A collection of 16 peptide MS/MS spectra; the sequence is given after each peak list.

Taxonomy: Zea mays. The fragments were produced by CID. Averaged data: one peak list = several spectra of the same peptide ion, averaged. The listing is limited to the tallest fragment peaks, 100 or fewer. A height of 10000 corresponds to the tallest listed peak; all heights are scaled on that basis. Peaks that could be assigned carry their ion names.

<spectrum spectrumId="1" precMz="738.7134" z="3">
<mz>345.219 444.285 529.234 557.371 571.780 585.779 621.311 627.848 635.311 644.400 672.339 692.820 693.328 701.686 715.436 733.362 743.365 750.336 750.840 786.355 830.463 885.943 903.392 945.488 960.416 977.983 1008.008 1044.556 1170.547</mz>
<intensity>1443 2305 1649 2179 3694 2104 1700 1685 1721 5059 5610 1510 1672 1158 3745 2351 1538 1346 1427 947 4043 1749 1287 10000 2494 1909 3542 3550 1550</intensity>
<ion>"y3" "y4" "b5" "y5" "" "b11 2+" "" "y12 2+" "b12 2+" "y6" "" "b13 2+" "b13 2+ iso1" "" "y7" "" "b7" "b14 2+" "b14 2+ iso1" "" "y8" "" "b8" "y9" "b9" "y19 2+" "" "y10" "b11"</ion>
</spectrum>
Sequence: MKPDGTLC(+57.02)GPLVDDASLVGLR (confidence 99%)
Chemical formula: C94H160N26O31S2; Explained intensity: 72%

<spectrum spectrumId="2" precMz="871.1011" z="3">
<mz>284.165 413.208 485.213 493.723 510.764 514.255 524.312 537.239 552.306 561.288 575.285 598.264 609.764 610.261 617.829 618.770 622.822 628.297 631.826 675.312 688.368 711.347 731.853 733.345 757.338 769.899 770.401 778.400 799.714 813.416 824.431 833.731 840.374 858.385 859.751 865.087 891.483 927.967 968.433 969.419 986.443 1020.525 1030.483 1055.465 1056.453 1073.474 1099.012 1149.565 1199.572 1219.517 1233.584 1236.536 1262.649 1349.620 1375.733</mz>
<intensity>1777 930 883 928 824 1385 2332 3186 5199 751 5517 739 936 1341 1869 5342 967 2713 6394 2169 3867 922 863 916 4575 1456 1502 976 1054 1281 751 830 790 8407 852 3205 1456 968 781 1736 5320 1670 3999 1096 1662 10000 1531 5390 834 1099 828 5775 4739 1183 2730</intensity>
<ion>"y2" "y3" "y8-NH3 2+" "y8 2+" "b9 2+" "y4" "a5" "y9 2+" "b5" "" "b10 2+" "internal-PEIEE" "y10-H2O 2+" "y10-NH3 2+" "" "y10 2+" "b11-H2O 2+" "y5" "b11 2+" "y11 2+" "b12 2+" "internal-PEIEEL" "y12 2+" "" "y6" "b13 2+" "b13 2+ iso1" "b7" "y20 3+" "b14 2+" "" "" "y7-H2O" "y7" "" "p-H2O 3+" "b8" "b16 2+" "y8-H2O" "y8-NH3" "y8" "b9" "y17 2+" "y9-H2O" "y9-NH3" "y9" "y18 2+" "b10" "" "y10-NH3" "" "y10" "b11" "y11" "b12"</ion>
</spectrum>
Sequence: LTSLHPEIEELLYSQTENTEHK (confidence 99%)
Chemical formula: C114H179N29O41; Explained intensity: 94%; Source protein: Sucrose synthase 2 (SUS1, P49036); Protein positions: 546-567

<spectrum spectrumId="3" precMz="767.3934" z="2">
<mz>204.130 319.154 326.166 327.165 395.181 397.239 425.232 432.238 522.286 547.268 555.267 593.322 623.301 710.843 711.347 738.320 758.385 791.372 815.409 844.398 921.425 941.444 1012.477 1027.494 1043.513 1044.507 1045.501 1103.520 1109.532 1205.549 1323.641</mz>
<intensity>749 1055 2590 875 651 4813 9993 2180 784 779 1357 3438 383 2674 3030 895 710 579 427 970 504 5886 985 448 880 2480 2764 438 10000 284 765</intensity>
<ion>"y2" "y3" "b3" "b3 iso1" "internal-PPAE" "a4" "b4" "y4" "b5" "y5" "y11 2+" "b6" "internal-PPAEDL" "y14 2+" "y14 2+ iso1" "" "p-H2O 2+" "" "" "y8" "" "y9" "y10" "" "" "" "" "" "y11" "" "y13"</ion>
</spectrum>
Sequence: LPDVPAPPAEDLN(+0.98)GK (confidence 99%)
Chemical formula: C68H108N16O24; Explained intensity: 85%

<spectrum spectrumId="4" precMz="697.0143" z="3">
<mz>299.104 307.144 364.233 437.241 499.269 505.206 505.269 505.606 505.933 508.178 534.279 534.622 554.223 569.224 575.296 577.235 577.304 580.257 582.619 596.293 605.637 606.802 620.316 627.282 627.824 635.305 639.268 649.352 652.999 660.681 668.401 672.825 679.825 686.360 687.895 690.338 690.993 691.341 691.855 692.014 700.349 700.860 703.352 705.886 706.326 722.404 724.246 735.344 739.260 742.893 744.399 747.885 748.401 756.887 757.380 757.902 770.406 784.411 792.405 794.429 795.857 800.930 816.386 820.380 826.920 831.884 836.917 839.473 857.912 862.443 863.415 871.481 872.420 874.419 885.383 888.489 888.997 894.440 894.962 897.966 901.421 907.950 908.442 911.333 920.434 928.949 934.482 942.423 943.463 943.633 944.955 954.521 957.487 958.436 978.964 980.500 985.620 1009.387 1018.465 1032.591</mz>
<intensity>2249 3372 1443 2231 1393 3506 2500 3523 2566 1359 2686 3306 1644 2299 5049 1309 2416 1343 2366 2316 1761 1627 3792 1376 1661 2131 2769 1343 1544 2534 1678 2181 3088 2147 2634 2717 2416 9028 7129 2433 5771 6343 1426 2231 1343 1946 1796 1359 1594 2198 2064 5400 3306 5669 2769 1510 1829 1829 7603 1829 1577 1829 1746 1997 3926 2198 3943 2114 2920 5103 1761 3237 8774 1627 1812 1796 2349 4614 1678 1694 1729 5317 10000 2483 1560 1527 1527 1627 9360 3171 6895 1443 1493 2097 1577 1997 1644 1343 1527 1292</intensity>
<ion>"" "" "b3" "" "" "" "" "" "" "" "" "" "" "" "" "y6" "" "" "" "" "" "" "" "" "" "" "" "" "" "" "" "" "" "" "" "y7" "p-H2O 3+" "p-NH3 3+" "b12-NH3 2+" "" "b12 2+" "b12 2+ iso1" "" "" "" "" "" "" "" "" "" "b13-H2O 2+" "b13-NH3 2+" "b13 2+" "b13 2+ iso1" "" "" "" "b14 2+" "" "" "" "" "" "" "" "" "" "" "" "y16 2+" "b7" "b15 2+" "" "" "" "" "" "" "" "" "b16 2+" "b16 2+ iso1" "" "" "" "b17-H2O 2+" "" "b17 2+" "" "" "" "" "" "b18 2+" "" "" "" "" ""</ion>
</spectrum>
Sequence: LLHLAWHPTENSIAC(+57.02)AAAN (confidence 99%)
Chemical formula: C92H141N27O27S; Explained intensity: 36%

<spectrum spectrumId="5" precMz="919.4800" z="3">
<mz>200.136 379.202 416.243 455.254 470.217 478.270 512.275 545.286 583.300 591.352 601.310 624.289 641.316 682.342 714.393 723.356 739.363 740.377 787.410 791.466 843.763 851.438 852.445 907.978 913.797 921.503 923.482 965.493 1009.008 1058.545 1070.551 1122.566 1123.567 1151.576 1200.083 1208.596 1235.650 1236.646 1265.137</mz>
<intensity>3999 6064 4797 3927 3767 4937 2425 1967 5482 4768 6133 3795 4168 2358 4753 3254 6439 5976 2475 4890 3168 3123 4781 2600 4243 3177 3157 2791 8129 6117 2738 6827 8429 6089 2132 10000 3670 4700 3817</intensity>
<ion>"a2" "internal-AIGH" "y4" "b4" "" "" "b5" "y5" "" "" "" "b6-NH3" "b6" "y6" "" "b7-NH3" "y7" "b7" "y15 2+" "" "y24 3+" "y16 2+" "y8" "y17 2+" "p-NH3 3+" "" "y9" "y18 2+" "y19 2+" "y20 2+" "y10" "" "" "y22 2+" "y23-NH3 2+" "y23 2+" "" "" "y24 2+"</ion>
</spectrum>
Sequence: NLLNGEVSDLQVSGLFFAIGHEPATK (confidence 99%)
Chemical formula: C124H194N32O39; Explained intensity: 65%

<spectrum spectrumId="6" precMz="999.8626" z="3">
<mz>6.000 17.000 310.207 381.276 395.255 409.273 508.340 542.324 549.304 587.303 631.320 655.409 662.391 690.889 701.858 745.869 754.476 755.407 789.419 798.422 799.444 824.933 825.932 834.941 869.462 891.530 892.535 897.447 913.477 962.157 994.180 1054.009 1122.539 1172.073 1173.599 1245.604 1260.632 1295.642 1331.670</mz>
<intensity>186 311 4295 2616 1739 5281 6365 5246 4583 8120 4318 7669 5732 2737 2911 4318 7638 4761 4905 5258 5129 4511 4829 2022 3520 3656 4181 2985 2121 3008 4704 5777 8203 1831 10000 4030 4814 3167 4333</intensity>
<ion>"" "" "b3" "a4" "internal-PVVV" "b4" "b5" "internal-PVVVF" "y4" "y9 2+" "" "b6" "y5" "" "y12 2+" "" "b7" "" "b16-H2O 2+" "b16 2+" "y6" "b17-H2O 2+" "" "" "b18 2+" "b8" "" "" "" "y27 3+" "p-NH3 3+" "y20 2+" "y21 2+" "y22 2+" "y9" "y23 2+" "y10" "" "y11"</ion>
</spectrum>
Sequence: LPVVVFVHGGGFVAESAASPNYHLFLNR (confidence 90%)
Chemical formula: C141H209N37O36; Explained intensity: 79%

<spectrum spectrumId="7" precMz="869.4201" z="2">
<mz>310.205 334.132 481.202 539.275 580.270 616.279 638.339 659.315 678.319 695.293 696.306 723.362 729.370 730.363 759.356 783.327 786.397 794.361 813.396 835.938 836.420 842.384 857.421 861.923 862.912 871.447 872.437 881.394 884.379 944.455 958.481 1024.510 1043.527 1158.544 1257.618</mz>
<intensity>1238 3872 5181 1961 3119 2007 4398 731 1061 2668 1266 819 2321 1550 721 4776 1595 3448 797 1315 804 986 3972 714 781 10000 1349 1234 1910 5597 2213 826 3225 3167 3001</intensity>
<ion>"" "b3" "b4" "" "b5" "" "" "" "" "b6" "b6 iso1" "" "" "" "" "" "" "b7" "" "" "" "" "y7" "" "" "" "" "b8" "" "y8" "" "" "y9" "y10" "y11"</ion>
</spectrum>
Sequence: N(+0.98)FAFVDVSPEDLQQK (confidence 90%)
Chemical formula: C78H116N18O27; Explained intensity: 47%

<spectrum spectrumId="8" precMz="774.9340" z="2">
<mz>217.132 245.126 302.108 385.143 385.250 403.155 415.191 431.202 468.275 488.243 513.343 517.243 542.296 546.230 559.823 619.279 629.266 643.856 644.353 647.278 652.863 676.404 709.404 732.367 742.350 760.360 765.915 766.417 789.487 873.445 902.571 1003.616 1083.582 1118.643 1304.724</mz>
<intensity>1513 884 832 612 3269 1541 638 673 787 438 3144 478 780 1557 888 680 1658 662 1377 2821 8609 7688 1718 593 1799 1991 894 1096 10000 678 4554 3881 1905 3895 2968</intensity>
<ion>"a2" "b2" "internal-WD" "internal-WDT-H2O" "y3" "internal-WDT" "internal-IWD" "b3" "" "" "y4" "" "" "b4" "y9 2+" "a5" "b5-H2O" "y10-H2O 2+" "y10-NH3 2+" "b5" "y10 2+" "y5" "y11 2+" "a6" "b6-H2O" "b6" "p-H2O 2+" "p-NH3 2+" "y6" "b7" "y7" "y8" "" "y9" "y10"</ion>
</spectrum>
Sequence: MIWDTIIYKPIR (confidence 99%)
Chemical formula: C74H117N17O17S; Explained intensity: 94%

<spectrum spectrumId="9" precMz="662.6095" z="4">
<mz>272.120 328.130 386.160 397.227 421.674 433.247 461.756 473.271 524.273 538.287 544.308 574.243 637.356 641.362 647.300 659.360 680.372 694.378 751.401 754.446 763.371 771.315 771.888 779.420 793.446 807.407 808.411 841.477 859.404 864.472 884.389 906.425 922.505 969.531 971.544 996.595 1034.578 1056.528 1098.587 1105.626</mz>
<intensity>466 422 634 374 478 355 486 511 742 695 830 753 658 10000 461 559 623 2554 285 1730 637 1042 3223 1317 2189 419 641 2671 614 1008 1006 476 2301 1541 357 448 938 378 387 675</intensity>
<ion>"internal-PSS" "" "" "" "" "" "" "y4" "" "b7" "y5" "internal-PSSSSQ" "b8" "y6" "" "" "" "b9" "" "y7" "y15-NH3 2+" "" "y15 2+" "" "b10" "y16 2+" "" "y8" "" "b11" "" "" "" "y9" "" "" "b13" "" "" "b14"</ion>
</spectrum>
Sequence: LPAGAGAVGVAGLAPSSSSQQSLPAQVAR (confidence 90%)
Chemical formula: C113H191N35O38; Explained intensity: 69%

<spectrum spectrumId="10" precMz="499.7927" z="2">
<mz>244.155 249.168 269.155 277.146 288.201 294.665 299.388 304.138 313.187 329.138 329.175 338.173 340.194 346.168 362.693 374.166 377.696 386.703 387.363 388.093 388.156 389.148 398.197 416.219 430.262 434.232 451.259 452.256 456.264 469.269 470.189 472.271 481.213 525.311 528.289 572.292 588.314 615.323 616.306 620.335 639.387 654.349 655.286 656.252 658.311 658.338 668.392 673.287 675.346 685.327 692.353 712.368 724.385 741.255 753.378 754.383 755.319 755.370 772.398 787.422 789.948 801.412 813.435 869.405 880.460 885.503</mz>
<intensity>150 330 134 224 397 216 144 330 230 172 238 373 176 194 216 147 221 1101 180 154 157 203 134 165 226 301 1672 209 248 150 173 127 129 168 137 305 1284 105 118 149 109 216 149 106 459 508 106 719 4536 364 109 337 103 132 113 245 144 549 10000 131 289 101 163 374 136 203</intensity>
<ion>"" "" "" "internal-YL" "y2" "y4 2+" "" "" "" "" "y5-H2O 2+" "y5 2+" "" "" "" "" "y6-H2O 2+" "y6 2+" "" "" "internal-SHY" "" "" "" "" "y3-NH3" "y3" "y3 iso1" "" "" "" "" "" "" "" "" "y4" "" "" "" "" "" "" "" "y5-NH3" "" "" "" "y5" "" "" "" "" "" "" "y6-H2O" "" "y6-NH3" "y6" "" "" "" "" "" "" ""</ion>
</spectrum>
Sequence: LLPSHYLR (confidence 99%)
Chemical formula: C47H75N13O11; Explained intensity: 70%

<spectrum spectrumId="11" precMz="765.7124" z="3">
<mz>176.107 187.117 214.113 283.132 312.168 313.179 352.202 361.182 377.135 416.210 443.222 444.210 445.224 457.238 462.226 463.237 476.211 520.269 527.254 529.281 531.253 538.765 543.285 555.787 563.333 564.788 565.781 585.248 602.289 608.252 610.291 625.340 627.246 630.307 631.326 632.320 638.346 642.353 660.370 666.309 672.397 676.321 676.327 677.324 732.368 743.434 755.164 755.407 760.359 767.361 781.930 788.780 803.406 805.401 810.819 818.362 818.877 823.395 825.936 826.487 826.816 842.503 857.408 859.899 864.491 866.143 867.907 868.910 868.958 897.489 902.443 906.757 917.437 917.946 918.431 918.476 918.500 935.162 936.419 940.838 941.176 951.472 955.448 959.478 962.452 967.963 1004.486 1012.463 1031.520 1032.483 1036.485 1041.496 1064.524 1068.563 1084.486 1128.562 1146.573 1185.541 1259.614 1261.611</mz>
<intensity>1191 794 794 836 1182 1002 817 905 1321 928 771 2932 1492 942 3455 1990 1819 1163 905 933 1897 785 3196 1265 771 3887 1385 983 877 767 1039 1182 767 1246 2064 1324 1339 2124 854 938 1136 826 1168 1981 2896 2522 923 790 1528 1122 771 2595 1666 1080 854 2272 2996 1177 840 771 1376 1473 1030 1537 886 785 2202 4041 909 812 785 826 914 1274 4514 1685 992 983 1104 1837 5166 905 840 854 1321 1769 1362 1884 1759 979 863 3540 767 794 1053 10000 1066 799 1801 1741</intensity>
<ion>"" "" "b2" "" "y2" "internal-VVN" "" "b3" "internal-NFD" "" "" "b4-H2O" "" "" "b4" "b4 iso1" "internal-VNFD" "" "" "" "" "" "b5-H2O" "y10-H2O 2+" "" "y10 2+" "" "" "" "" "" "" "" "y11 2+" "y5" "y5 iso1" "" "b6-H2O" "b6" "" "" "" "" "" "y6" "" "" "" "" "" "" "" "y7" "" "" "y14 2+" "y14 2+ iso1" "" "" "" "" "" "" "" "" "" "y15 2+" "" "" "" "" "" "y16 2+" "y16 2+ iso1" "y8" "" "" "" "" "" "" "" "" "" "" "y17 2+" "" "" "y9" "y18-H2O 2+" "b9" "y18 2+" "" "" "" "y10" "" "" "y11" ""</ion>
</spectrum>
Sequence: NVFTVVNFDMPLDATGYVHR (confidence 99%)
Chemical formula: C104H155N27O30S; Explained intensity: 46%

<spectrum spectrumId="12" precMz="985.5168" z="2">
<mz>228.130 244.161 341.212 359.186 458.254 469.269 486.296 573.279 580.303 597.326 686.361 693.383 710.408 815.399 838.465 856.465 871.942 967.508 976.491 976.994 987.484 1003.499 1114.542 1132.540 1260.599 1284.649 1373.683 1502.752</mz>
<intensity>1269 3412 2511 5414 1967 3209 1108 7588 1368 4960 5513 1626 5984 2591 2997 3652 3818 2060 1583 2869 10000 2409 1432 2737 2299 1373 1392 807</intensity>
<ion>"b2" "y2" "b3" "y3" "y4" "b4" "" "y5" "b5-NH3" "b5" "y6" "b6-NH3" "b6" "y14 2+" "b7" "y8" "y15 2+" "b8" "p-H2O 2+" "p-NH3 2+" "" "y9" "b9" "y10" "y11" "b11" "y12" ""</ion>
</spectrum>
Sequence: NILQQLQEM(+15.99)GIIDVDPK (confidence 99%)
Chemical formula: C85H144N22O29S; Explained intensity: 86%

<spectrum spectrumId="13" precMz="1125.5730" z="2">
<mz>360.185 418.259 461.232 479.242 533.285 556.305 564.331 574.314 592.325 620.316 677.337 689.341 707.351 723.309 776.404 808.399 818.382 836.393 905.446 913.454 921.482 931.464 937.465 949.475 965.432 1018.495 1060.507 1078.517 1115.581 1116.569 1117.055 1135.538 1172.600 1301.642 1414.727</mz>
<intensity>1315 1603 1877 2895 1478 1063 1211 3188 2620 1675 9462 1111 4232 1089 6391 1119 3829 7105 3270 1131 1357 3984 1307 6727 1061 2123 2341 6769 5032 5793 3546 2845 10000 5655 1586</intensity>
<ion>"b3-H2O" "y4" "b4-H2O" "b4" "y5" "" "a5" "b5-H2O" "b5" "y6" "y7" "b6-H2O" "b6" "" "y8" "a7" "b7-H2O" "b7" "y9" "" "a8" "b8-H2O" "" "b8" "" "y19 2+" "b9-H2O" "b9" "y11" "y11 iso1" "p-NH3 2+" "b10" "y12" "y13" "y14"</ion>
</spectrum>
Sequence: LTYTLDEIEGPLEVGSDGTLK (confidence 99%)
Chemical formula: C99H160N22O37; Explained intensity: 95%

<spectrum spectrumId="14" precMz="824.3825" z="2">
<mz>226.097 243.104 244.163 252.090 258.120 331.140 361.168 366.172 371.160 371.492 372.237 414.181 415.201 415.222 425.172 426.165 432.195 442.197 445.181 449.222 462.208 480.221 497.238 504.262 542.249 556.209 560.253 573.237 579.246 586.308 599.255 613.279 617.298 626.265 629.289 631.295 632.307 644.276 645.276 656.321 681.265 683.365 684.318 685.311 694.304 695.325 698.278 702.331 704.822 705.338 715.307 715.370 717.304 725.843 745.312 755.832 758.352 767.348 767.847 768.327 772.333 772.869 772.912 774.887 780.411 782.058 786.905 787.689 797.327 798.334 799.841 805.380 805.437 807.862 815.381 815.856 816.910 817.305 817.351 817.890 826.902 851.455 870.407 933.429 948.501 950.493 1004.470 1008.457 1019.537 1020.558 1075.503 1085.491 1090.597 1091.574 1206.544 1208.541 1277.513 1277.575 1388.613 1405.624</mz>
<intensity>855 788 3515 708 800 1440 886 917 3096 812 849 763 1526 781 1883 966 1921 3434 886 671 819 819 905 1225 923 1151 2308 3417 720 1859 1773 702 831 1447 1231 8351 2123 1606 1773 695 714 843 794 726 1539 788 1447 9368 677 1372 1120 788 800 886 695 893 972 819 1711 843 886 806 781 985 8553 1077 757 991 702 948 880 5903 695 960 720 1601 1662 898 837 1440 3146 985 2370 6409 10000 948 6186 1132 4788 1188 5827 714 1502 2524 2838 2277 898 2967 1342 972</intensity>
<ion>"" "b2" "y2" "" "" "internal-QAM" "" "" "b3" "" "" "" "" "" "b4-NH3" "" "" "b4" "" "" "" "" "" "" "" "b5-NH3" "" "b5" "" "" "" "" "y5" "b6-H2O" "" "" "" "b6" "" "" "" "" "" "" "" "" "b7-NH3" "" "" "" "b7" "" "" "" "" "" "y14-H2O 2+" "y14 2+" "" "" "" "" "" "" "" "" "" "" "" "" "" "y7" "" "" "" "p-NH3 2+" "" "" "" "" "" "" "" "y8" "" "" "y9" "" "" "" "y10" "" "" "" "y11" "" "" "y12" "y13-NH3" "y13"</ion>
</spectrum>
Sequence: NQQAMAAQTSNMQPK (confidence 99%)
Chemical formula: C65H110N22O24S2; Explained intensity: 34%

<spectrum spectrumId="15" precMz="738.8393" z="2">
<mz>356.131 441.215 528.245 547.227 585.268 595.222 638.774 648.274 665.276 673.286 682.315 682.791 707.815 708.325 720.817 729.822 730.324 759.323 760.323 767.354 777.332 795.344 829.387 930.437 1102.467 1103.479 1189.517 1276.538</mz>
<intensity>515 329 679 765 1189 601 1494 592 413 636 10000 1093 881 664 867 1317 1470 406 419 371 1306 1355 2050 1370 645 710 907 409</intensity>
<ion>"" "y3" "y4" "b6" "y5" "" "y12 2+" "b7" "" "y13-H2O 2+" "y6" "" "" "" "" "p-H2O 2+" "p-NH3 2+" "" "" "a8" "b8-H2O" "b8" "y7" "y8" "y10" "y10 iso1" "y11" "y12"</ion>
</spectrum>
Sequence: LSSSGDTFPGSEHR (confidence 99%)
Chemical formula: C61H93N19O24; Explained intensity: 82%

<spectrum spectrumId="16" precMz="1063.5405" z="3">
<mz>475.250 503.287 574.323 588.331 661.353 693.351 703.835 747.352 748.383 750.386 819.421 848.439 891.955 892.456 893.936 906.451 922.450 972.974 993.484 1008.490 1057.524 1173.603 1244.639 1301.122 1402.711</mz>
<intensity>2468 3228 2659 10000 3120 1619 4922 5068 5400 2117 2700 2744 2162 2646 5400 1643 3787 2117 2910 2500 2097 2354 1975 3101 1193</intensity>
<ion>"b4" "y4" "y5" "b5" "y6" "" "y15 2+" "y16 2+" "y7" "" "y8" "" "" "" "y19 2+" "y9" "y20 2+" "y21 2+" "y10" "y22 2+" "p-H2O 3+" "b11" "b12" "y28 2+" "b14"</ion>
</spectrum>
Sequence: PLTYIPQSSSVATGPPVSPASSASSASSASLQR (confidence 90%)
Chemical formula: C136H222N38O50; Explained intensity: 86%